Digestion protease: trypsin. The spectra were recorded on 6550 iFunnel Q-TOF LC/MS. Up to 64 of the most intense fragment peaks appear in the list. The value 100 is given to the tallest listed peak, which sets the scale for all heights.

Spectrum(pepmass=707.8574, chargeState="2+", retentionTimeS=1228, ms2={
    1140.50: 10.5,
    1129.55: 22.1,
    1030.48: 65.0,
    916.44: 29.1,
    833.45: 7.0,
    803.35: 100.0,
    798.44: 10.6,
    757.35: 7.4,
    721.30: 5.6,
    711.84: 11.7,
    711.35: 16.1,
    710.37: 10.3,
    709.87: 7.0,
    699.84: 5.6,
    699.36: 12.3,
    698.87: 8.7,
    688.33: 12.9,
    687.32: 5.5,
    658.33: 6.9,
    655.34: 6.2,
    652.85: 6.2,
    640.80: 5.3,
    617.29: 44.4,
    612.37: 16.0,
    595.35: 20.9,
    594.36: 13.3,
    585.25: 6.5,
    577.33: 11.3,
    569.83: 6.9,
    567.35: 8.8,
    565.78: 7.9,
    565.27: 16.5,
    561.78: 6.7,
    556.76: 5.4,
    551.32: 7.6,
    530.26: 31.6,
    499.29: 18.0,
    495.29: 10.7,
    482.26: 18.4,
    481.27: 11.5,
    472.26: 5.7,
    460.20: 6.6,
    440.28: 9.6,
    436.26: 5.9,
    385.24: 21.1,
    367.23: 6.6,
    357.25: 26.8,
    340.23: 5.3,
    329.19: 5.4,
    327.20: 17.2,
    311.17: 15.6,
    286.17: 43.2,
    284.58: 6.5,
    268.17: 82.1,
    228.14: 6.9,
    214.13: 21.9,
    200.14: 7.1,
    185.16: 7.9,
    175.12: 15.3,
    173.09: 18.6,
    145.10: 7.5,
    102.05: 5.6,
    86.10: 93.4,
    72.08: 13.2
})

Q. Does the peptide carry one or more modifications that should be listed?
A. Yes, modified as follows: deamidation on N7.

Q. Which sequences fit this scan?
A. ATIVNLN[Deamidated]ASPEER, probability 99%

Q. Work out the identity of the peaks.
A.
m/z 72.08: imm V
m/z 86.10: imm L/I
m/z 102.05: imm E
m/z 145.10: a2
m/z 173.09: b2
m/z 175.12: y1
m/z 200.14: int. NL-CO
m/z 228.14: int. NL
m/z 268.17: b3-H2O
m/z 286.17: b3
m/z 327.20: int. IVN
m/z 357.25: a4
m/z 367.23: b4-H2O
m/z 385.24: b4
m/z 440.28: int. IVNL
m/z 481.27: b5-H2O
m/z 482.26: b5-NH3
m/z 499.29: b5
m/z 530.26: y4
m/z 556.76: y10-NH3^2
m/z 565.27: y10^2
m/z 594.36: b6-H2O
m/z 595.35: b6-NH3
m/z 612.37: b6
m/z 617.29: y5
m/z 688.33: y6
m/z 710.37: b7-NH3
m/z 798.44: b8
m/z 803.35: y7
m/z 916.44: y8
m/z 1030.48: y9
m/z 1129.55: y10

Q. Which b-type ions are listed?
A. b2, b3, b4, b5, b6 and b8.

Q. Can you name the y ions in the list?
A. y1, y4, y5, y6, y7, y8, y9 and y10.

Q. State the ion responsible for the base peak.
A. m/z 803.35 is y7: the last 7 residues (NASPEER), charge 1+.

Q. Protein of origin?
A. Small ribosomal subunit protein uS14 (rpsN, A0ABR6VDG1), residues 29 to 41.